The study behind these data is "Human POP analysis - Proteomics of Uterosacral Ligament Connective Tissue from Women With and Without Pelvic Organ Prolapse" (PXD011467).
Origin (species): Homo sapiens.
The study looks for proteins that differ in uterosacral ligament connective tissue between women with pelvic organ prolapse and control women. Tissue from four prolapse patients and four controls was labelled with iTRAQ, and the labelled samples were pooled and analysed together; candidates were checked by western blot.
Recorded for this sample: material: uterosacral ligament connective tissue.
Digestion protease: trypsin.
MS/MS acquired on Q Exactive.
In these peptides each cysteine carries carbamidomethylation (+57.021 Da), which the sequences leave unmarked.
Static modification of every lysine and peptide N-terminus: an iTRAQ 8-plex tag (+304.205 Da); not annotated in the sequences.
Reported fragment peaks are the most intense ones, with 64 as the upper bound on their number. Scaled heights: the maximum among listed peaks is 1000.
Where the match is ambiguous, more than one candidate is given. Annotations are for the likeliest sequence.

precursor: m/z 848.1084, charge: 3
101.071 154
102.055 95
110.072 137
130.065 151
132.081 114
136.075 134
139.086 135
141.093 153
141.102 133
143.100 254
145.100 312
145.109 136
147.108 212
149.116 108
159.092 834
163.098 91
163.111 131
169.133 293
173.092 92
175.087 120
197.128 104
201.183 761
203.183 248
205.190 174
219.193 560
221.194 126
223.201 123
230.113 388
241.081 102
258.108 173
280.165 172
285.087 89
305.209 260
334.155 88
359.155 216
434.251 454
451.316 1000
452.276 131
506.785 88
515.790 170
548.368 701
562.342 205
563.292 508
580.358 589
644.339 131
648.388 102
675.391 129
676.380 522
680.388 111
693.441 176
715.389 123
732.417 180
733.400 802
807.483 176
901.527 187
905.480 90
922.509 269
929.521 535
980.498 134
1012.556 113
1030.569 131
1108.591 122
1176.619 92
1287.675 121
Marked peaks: 101.071 -> imm(Q); 102.055 -> imm(E); 159.092 -> imm(W); 169.133 -> int(PV-CO); 197.128 -> int(PV); 230.113 -> int(TQ); 258.108 -> int(QE); 305.209 -> cleaved tag; 334.155 -> int(FW); 359.155 -> int(TQE); 434.251 -> b1; 451.316 -> y1; 562.342 -> y2-H2O; 563.292 -> b2; 580.358 -> y2; 648.388 -> a3; 676.380 -> b3; 693.441 -> y3; 715.389 -> b4-H2O; 733.400 -> b4; 807.483 -> y4; 901.527 -> a6; 922.509 -> y5; 929.521 -> b6; 1012.556 -> b7-H2O; 1030.569 -> b7; 1108.591 -> y6; 1287.675 -> b9
Candidates:
#1 EQ(deam)LGPVTQEFWDNLEK (confidence 0.99)
Modifications: deamidation on Q2
Theoretical neutral mass: 2541.3212 Da
Share of listed intensity explained: 57%
Cleavages seen: 13 of 15
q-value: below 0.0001
Order not shown by the fragments: P5-V6, Q8-E9